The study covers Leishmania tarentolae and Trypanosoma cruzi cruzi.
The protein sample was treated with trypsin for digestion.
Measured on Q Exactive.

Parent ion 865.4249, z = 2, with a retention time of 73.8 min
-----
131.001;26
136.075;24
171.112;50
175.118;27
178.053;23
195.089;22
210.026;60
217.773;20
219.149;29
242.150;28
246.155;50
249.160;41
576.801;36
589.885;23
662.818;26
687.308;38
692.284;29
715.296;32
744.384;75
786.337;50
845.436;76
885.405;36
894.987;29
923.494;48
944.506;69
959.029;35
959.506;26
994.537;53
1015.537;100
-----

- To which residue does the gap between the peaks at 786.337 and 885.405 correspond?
  A difference of 99.068 is observed; it matches valine (V), residue mass 99.068.

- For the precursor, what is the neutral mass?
  (m/z − 1.00728) × 2 = 1728.835 Da.

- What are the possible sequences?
  YIEDGHAVTPTEELR (99%)

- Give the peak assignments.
  136.075  imm(Y)
171.112  internal AV
175.118  y1
249.160  a2
576.801  y10(2+)
687.308  a6
715.296  b6
744.384  y6
786.337  b7
845.436  y7
885.405  b8
944.506  y8
1015.537  y9

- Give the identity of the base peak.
  m/z 1015.537 is due to y9, that is, the last 9 residues (AVTPTEELR), charge 1+.

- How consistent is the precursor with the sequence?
  Theoretical m/z = 865.4232, thus error = +1.9 ppm.

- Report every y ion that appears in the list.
  y1, y6, y7, y8, y9 and y10.

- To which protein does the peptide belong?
  Uncharacterized protein (C3747_28g57, A0A2V2XA80, Trypanosoma cruzi), residues 50 to 64.